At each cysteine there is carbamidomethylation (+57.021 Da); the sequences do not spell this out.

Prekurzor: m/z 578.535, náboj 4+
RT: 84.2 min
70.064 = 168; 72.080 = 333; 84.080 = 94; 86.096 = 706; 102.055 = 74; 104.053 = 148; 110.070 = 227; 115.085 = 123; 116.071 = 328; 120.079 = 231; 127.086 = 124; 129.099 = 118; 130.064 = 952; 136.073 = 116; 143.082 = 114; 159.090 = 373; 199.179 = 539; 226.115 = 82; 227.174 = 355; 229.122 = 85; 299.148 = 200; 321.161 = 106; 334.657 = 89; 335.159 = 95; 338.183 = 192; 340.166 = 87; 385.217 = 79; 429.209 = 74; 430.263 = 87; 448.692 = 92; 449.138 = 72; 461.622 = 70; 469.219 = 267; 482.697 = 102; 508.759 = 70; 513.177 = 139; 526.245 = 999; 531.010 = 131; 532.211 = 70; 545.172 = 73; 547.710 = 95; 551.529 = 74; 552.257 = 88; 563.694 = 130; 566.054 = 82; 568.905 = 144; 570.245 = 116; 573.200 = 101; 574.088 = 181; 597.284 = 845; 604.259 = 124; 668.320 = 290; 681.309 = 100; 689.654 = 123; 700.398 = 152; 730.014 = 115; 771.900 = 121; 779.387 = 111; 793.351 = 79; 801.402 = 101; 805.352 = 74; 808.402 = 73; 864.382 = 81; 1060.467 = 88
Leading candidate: LIEGK(carb)AAFFHQGDWAAGMYR - uncertain, 40%
Neutral mass: 2310.111 Da
Interpreted peaks: Imm-L/I = 86.10 | Imm-E = 102.06 | Imm-M = 104.05 | Imm-H = 110.07 | int AA-CO = 115.09 | Imm-F = 120.08 | Imm-Y = 136.07 | int AA = 143.08 | Imm-W = 159.09 | a2 = 199.18 | b2 = 227.17 | y5++ = 299.15 | y2-NH3 = 321.16 | y6++ = 334.66 | y2 = 338.18 | int EGK(carb)A = 429.21 | y3 = 469.22 | y4 = 526.25 | y5 = 597.28 | y6 = 668.32 | y13++ = 793.35 | y15++ = 864.38 | b19-NH3++ = 1060.47

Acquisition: Source species: Haloferax mediterranei ATCC 33500. Proteins were proteolysed with trypsin. The peptide ions were fragmented by CID.